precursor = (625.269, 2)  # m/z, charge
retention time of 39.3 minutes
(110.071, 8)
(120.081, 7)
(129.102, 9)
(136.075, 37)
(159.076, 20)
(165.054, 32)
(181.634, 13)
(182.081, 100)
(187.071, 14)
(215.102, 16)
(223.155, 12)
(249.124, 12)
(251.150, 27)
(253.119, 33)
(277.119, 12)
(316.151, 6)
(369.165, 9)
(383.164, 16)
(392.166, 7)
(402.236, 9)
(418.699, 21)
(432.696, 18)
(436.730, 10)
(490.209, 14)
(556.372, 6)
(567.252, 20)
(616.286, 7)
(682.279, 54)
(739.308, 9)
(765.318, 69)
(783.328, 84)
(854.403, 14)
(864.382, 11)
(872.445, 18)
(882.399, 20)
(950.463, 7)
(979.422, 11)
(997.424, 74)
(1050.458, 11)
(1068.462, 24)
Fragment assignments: 182.081 (y1); 253.119 (y2); 251.150 (b2); 567.252 (b6); 682.279 (b7); 783.328 (b8); 392.166 (b8^2); 882.399 (b9); 997.424 (b10); 1068.462 (b11); 765.318 (b8-H2O); 383.164 (b8-H2O^2); 864.382 (b9-H2O); 432.696 (b9-H2O^2); 490.209 (b10-H2O^2); 1050.458 (b11-H2O); 223.155 (a2); 854.403 (a9); 159.076 (internal-DA-CO); 187.071 (internal-DA); 215.102 (internal-VD); 316.151 (internal-DTV); 110.071 (H immonium); 136.075 (Y immonium)
What it could be: {"HLGGSDDTVDAY": "confident"}
Modifications: none
Formula: C52H76N14O22
Calculated mass: 1248.5259 Da
Explained intensity: 79%
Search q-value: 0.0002
Peptide ends: one end was not made by the enzyme

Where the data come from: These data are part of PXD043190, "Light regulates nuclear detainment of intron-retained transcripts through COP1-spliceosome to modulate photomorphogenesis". Material from Arabidopsis thaliana was analysed. Conditions of this sample: genotype: DCS1 overexpression (YFP tag); treatment: immunoprecipitation bait DCS1 (YFP tag). The digest was prepared with trypsin. Data were collected with HCD fragmentation on Orbitrap Fusion.